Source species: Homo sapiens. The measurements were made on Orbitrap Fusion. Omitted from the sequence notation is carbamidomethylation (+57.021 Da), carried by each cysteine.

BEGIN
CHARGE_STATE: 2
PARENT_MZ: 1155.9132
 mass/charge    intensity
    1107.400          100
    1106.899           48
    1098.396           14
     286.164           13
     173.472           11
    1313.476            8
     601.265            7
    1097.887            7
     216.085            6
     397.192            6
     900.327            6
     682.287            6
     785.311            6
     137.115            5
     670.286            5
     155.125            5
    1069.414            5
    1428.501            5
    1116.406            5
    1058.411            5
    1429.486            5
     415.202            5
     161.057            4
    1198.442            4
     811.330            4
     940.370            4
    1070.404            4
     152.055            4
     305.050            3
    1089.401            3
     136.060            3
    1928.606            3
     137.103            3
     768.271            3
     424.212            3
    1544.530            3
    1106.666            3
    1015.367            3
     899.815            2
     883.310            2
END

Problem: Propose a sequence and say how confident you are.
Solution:
#1 R[+10.0083]GAEEEEEEEDDDS[+79.9663]GEEMK[+8.0142] (confidence 99%)

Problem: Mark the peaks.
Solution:
1107.400 → prec-H3PO4(2+)+i
1106.899 → prec-H3PO4(2+)
286.164 → y2
1313.476 → b11
601.265 → y5
397.192 → y3-H2O
900.327 → y8-H3PO4
682.287 → b6
785.311 → y7-H3PO4
137.115 → y1-H2O
670.286 → y6-H3PO4
155.125 → y1
1069.414 → b9
1428.501 → b12
1429.486 → b12+i
415.202 → y3
1198.442 → b10
811.330 → b7
940.370 → b8
1070.404 → b9+i
768.271 → y6
424.212 → b4
1015.367 → y9-H3PO4
899.815 → b16-H3PO4(2+)